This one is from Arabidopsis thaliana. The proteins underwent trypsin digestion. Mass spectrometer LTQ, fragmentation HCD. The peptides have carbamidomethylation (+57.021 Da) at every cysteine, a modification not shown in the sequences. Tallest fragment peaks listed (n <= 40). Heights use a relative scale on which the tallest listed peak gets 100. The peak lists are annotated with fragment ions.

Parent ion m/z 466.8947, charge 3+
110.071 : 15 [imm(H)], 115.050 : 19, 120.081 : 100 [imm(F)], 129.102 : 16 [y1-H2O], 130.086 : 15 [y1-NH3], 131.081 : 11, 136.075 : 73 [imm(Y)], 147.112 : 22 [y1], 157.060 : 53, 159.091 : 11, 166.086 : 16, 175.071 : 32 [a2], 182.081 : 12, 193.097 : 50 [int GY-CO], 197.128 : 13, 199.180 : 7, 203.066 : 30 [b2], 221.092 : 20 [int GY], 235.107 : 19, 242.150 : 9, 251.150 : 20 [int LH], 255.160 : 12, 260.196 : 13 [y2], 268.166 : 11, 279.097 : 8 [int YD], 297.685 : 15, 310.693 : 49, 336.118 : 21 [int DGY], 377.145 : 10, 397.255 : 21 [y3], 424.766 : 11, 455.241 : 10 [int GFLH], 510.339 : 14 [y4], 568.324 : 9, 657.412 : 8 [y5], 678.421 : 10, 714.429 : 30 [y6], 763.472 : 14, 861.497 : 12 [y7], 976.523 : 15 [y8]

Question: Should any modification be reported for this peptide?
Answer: Negative.

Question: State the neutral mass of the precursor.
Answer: 1397.662 Da, where the mass equals 3 times (m/z − 1.00728).

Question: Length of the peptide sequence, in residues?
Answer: The peptide has 12 residues.

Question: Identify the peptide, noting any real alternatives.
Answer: SDGYDFGFLHIK
Confidence: 99%

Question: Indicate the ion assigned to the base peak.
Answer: The peak at m/z 120.081 is imm(F): the immonium ion of phenylalanine.